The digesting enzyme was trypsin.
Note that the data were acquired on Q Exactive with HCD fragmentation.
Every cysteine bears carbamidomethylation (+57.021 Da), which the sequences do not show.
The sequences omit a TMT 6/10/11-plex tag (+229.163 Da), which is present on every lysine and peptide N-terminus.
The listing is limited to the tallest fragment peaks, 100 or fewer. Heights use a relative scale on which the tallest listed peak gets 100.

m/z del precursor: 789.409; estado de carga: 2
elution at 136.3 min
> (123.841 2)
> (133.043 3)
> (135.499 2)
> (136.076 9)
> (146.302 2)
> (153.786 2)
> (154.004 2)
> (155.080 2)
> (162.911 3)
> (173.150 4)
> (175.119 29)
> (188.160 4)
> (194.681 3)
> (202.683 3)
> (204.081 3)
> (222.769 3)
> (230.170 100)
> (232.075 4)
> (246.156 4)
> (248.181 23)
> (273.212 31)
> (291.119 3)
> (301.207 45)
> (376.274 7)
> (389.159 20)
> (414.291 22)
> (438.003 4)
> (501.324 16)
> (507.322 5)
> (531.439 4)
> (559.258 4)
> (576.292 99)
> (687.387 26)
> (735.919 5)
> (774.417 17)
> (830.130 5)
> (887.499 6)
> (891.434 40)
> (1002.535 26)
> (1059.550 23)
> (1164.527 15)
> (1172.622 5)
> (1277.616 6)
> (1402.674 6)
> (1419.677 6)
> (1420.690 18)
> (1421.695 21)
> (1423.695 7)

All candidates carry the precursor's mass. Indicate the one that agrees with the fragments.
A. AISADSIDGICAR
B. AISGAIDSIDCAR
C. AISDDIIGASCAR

Candidate A. Totals of matched b and y ions: 14 for A, 8 for B and 8 for C.

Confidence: 99%
Fragment assignments: [(133.04, "Imm-C(cam)"), (175.12, "y1"), (204.08, "int CA-CO"), (230.17, "intact tag"), (232.08, "int CA"), (246.16, "y2"), (273.21, "a1"), (301.21, "b1"), (389.16, "y3-NH3"), (414.29, "b2"), (501.32, "b3"), (576.29, "y5"), (687.39, "b5"), (774.42, "b6"), (887.50, "b7"), (891.43, "y8"), (1002.54, "b8"), (1059.55, "b9"), (1164.53, "y11"), (1277.62, "y12")]